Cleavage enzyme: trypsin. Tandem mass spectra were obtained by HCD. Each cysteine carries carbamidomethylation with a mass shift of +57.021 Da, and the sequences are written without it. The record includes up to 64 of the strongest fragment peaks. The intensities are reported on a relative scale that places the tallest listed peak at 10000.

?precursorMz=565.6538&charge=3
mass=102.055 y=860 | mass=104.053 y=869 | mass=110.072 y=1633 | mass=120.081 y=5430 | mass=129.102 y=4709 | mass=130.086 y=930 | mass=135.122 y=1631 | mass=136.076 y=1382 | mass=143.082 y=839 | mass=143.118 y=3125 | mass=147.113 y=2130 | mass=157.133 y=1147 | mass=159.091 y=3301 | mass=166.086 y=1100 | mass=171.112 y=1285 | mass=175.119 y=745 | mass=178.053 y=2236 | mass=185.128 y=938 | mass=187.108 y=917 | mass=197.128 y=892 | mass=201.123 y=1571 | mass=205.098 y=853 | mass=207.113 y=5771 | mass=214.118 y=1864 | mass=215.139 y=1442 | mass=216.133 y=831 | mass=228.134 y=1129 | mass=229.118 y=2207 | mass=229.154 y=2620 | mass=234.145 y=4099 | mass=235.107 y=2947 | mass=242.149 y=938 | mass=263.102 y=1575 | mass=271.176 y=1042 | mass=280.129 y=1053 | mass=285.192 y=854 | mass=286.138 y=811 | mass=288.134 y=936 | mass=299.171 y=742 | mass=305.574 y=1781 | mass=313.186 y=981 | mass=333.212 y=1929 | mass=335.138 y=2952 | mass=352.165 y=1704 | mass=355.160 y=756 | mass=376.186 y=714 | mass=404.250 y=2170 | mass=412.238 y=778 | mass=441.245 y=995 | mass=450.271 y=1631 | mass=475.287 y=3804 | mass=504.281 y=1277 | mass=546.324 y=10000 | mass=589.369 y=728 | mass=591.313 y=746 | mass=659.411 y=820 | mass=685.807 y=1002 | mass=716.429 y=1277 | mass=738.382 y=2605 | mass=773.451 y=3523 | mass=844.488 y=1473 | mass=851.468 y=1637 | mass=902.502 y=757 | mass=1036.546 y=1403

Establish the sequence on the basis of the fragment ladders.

Precursor m/z = 565.6538, charge = 3+, neutral mass = 1693.940 Da.

The y ions, taken from the C-terminus, build up from water plus a proton (19.018):
y1 147.113: +128.095 = K
y2 234.145: +87.032 = S
y3 333.212: +99.067 = V
y4 404.250: +71.038 = A
y5 475.287: +71.037 = A
y6 546.324: +71.037 = A
y7 659.411: +113.087 = L/I
y8 716.429: +57.018 = G
y9 773.451: +57.022 = G
y10 844.488: +71.037 = A
Final y -> MH+: 850.46 = a gap, left open

b series read N-terminus first; origin at a proton (1.007):
b2 235.107: +234.100 = a gap that may be A + Y, or F + S, or H + P (this step gives no order)
b 591.313: +356.206 = a gap, left open
b 738.382: +147.069 = F
b 851.468: +113.086 = L/I
b 1036.546: +185.078 = a gap that may be A + N, or G + Q (this step gives no order)

These singly charged ions give only part of the sequence: {234.100}{356.206}FLAGGLAAAVSK. L stands for leucine or isoleucine, which have the same mass.

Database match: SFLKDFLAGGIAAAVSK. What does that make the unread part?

The gap of 234.100 is SF, calculated 234.100.
The gap of 356.206 is LKD, calculated 356.206.
Total: 1693.940 Da calculated, 1693.940 Da from the precursor.

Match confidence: high, 99%
Labelled peaks: {"immonium F": 120.081, "y1-H2O+": 129.102, "y1-NH3+": 130.086, "AA internal": 143.082, "GI-CO internal": 143.118, "y1+": 147.113, "LA-CO internal": 157.133, "GI internal": 171.112, "LA internal": 185.128, "VS internal": 187.108, "a2+": 207.113, "AAA internal": 214.118, "y2-H2O+": 216.133, "GGI internal": 228.134, "y2+": 234.145, "b2+": 235.107, "LAG internal": 242.149, "DF internal": 263.102, "LAGG internal": 299.171, "GIAA internal": 313.186, "y3+": 333.212, "DFL internal": 376.186, "y4+": 404.250, "y5+": 475.287, "FLKD internal": 504.281, "y6+": 546.324, "b5+": 591.313, "y7+": 659.411, "y8+": 716.429, "b6+": 738.382, "y9+": 773.451, "y10+": 844.488, "b7+": 851.468, "b10+": 1036.546}